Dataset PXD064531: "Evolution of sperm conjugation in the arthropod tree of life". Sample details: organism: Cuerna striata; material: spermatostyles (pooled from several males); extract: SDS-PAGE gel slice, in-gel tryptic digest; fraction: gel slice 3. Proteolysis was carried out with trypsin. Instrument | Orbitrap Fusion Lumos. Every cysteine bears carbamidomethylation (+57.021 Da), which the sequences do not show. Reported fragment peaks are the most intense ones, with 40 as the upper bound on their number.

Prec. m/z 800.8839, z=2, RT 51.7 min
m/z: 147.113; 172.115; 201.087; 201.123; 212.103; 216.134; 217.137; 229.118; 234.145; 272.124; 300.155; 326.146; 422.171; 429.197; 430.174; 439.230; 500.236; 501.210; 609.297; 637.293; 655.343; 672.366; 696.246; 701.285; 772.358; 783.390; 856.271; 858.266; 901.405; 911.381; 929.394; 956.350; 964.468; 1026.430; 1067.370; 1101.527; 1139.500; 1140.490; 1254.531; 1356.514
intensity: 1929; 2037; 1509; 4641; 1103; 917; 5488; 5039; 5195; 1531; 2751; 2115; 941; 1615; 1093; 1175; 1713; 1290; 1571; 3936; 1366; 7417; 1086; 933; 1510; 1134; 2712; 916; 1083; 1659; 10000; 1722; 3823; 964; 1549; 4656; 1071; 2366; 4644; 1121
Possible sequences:
  DLAEAHYEPNNISK, confident
Calculated monoisotopic mass: 1599.7529 Da | Bonds covered: 10 of 13 | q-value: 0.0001 | Observed mass: 1599.753 Da | Order taken from the database: D1-L2, Y7-E8, P9-N10
Ions assigned:
* 147.11 = y1
* 201.09 = int(AE)
* 201.12 = a2
* 212.10 = int(PN)
* 216.13 = y2-H2O
* 229.12 = b2
* 234.15 = y2
* 272.12 = int(AEA)
* 300.16 = b3
* 326.15 = int(PNN)
* 429.20 = b4
* 430.17 = int(HYE)
* 439.23 = int(PNNI)
* 500.24 = b5
* 501.21 = int(EAHY)
* 609.30 = a6
* 637.29 = b6
* 655.34 = y6-NH3
* 672.37 = y6
* 783.39 = y7-H2O
* 901.41 = a8
* 911.38 = b8-H2O
* 929.39 = b8
* 964.47 = y8
* 1101.53 = y9
* 1140.49 = b10
* 1254.53 = b11